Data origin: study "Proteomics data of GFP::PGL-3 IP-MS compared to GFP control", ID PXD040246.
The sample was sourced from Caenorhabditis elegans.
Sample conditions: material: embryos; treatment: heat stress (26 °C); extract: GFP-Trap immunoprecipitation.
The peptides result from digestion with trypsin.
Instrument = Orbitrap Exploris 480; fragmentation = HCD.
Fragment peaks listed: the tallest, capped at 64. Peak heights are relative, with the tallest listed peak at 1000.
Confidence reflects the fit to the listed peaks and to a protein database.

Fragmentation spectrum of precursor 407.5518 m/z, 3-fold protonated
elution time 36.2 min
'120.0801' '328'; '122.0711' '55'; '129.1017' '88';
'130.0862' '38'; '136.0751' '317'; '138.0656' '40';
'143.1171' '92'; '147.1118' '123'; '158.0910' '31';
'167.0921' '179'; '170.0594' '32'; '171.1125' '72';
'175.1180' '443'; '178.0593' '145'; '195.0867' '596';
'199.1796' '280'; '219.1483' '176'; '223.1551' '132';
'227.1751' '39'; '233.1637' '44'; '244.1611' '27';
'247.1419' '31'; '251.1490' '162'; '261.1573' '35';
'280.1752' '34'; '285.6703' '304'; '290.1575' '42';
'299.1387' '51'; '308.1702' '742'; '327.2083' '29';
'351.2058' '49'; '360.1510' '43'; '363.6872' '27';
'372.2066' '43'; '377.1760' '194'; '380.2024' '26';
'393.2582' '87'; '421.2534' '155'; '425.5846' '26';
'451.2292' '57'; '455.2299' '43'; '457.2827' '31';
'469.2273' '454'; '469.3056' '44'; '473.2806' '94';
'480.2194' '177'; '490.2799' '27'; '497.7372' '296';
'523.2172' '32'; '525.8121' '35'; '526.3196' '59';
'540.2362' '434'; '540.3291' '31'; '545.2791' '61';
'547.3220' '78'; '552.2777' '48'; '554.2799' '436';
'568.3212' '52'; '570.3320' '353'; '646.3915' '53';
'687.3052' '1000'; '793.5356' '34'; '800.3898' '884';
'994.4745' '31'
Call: ILGHLFYSDR (prob. 99%)
Calculated mass: 1219.6350 Da; Matched intensity: 75%; Bond coverage: 8 of 9; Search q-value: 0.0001; Source protein: PRotein arginine MethylTransferase (prmt-9, O02325); Position in protein: 538-547; Neutral mass: 1219.634 Da
Ion assignments: 175.12 [y1 +R] | 377.18 [y3 +SD] | 540.24 [y4 +Y] | 687.31 [y5 +F] | 800.39 [y6 +L] | 469.23 [y7++ +H] | 994.47 [y8 +G] | 497.74 [y8++] | 554.28 [y9++ +L] | 227.18 [b2 +IL] | 421.25 [b4 +GH] | 158.09 [y1-NH3] | 360.15 [y3-NH3] | 523.22 [y4-NH3] | 545.28 [y9-H2O++] | 199.18 [a2] | 393.26 [a4] | 143.12 [LG-CO internal] | 167.09 [GH-CO internal] | 171.11 [LG internal] | 195.09 [GH internal] | 223.16 [HL-CO internal] | 233.16 [LF-CO internal] | 251.15 [HL internal] | 261.16 [LF internal] | 308.17 [LGH internal] | 120.08 [imm F] | 136.08 [imm Y]